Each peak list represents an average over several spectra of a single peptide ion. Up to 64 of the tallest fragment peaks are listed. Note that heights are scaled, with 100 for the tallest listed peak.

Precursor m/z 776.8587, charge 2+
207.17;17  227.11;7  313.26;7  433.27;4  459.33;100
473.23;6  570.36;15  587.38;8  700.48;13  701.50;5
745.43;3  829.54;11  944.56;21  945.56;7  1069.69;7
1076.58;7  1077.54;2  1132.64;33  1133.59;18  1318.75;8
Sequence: YAWGMDELQPQSK
Posterior probability: 0.99
Alternatives: none in contention
Bond coverage: 7 of 12
Peak labels:
207.17;17(a2)  227.11;7(n/a)  313.26;7(n/a)  433.27;4(n/a)  459.33;100(y4)
473.23;6(y8²⁺)  570.36;15(y5-NH3)  587.38;8(y5)  700.48;13(y6)  701.50;5(y6+i)
745.43;3(n/a)  829.54;11(y7)  944.56;21(y8)  945.56;7(y8+i)  1069.69;7(n/a)
1076.58;7(b9-H2O)  1077.54;2(n/a)  1132.64;33(y10)  1133.59;18(y10+i)  1318.75;8(y11)

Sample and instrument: The sample was obtained from Zea mays. Fragmentation technique: HCD. The fragment scans are low resolution (about ±0.5 m/z).